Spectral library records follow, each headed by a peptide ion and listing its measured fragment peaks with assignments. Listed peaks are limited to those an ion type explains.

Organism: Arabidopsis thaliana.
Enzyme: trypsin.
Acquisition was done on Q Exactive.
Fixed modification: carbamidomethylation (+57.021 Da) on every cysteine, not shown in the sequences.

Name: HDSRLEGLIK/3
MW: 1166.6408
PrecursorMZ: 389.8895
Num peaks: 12
129.103 834 y1-H2O
130.087 970 y1-NH3
147.114 999 y1
253.095 191 b2
260.198 130 y2
369.683 123 b6++
398.193 635 b7++
454.734 306 b8++
515.801 60 y9++
795.380 408 b7
880.464 262 a8
908.462 366 b8
Match confidence: 99%

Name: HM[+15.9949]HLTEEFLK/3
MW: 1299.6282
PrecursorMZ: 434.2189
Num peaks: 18
120.082 999 imm(F)
129.103 624 y1-H2O
130.087 617 y1-NH3
147.113 588 y1
211.585 112 b3++
221.105 117 b2-CH4SO
260.200 106 y2
285.104 89 b2
358.164 236 b3-CH4SO
360.141 96 internal TEE
383.172 84 b6++
404.152 278 b3-H2O
407.270 114 y3
422.163 217 b3
447.698 178 b7++
536.302 255 y4
665.352 231 y5
766.402 134 y6
Match confidence: 99%

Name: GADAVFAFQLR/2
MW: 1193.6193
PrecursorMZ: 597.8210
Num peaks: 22
120.082 184 imm(F)
129.067 129 b2
143.119 42 internal AV-CO
171.114 37 internal AV
175.120 126 y1
187.073 76 internal AD
219.114 29 internal FA
244.094 367 b3
276.137 44 internal FQ
286.141 36 internal DAV
287.136 121 a4
288.205 44 y2
315.131 240 b4
386.208 58 a5
414.200 43 b5
416.264 57 y3
563.334 160 y4
634.371 303 y5
781.440 999 y6
880.509 272 y7
951.548 69 y8
1066.577 37 y9
Match confidence: 99%